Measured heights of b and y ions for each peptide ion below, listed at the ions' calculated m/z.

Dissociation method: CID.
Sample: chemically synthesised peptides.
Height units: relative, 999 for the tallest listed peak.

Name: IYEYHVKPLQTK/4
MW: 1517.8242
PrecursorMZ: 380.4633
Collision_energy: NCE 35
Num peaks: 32
124.584 1 y2²⁺
147.113 27 y1
188.613 3 y3²⁺
245.155 2 y4²⁺
248.160 31 y2
277.155 137 b2
293.682 294 y5²⁺
317.531 51 y8³⁺
344.183 35 b8³⁺
353.663 54 b5²⁺
357.729 83 y6²⁺
371.885 670 y9³⁺
403.198 40 b6²⁺
406.197 28 b3
407.263 117 y7²⁺
424.564 7 b10³⁺
458.247 30 b11³⁺
467.245 11 b7²⁺
469.254 40 y11³⁺
475.793 115 y8²⁺
489.303 13 y4
515.771 17 b8²⁺
557.324 999 y9²⁺
569.261 8 b4
572.313 7 b9²⁺
586.356 214 y5
621.846 395 y10²⁺
706.320 3 b5
714.451 17 y6
813.519 11 y7
933.483 1 b7
950.578 1 y8

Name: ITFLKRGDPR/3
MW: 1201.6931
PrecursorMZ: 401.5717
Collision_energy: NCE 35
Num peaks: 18
136.589 1 y2²⁺
175.119 20 y1
194.103 1 y3²⁺
215.139 34 b2
272.172 861 y2
300.664 1 y5²⁺
302.197 1 b5²⁺
362.207 4 b3
380.247 4 b6²⁺
387.199 5 y3
421.254 2 y7²⁺
444.220 3 y4
466.272 999 b8²⁺
475.292 3 b4
494.788 67 y8²⁺
545.312 49 y9²⁺
603.386 2 b5
728.416 1 y6

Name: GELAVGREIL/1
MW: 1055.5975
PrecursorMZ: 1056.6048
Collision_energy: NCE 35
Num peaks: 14
300.155 8 b3
371.193 33 b4
374.229 1 y3
470.261 22 b5
527.282 9 b6
530.330 17 y4
587.351 46 y5
683.383 183 b7
686.420 35 y6
757.457 100 y7
812.426 294 b8
870.541 999 y8
925.510 253 b9
999.583 8 y9